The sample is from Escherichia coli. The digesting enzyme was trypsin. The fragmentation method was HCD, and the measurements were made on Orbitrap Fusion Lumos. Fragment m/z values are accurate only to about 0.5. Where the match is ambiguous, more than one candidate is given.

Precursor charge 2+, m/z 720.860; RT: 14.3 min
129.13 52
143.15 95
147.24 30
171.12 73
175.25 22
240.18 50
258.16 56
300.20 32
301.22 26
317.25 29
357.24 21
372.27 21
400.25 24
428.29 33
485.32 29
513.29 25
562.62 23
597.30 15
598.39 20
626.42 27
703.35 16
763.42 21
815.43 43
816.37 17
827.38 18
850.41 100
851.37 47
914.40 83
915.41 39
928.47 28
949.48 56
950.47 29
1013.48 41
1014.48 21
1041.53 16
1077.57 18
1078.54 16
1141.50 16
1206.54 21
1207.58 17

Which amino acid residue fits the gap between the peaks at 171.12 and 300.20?
The gap is 129.08, which matches glutamate (E), residue mass 129.04.

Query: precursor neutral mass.
Subtract 1.00728 from the m/z and multiply the result by 2: 1439.705 Da.

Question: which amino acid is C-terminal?
Lysine (K)

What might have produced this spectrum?
AVEQVSTEM[Oxidation]FRK - almost certain

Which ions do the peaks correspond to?
- 129.13: y1-H2O
- 143.15: a2
- 147.24: y1
- 171.12: b2
- 300.20: b3
- 400.25: a4
- 428.29: b4
- 597.30: y4
- 827.38: y6 or b8-NH3
- 914.40: y7
- 915.41: y7+i
- 1013.48: y8
- 1014.48: y8+i
- 1141.50: y9

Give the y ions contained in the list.
y1, y4, y7, y8 and y9.

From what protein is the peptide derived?
Aconitate hydratase A (acnA, P25516), residues 597 to 608.

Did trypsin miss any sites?
The sequence shows 1: after R11.

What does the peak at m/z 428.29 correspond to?
m/z 428.29 represents b4, namely the first 4 residues (AVEQ), charge 1+.